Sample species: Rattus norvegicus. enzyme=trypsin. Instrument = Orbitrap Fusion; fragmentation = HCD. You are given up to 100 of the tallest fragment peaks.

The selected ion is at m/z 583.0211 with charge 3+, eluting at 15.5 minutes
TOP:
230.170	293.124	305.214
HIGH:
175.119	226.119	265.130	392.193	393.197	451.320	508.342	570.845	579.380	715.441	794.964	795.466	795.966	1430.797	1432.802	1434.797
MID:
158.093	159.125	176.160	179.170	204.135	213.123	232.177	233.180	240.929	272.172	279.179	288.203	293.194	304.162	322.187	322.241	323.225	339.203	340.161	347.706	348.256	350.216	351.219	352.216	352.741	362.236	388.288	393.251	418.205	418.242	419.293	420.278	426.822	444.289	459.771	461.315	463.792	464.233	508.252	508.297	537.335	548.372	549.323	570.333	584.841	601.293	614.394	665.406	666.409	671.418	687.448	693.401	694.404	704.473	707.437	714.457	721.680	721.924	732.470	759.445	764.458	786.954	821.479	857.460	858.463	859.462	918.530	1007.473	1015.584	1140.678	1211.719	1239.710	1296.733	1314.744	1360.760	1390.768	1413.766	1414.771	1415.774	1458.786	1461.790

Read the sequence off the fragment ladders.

The uncharged mass of the precursor at m/z 583.0211 (3+) is 1746.041 Da.

y ladder (C-terminus first), start = water + proton (19.018):
y1 451.320: +432.302 = K(+304.21)
y2 508.342: +57.022 = G
y3 579.380: +71.038 = A
y? 707.437: +128.057 = perhaps Q, or A + G (order unknown)
y? 764.458: +57.021 = G
y? 821.479: +57.021 = G
y? 918.530: +97.051 = P
y? 1015.584: +97.054 = P
Remainder from the last y ion to MH+: 731.46 = an unread stretch

b ladder (N-terminus first), start = proton (1.007):
b1 461.315: +460.308 = R with the terminal +304.21
b? 732.470: +271.155 = an unread stretch
b? 1239.710: +507.240 = an unread stretch
b? 1296.733: +57.023 = G
Taking water and the last b ion from MH+ leaves 432.31 = K(+304.21)

Sequence with mass gaps: [TMTpro]-R<gap 271.155>PPGG<gap 128.057>AGK[TMTpro].

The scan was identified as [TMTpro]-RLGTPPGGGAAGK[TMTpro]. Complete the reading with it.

LGT weighs 271.153, for the gap of 271.155.
GA weighs 128.059, for the gap of 128.057.
Total: 1746.040 Da calculated, 1746.041 Da from the precursor.

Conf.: confident, 99%
What each peak is:
305.21,intact tag
451.32,y1
459.77,y8(2+)
461.32,b1
463.79,b6(2+)
508.30,y9(2+)
508.34,y2
549.32,b9(2+)
579.38,y3
584.84,b10(2+)
614.39,b3-NH3
704.47,a4
707.44,y5
714.46,b4-H2O
715.44,b4-NH3
732.47,b4
764.46,y6
821.48,y7
918.53,y8
1015.58,y9
1211.72,a11
1239.71,b11
1296.73,b12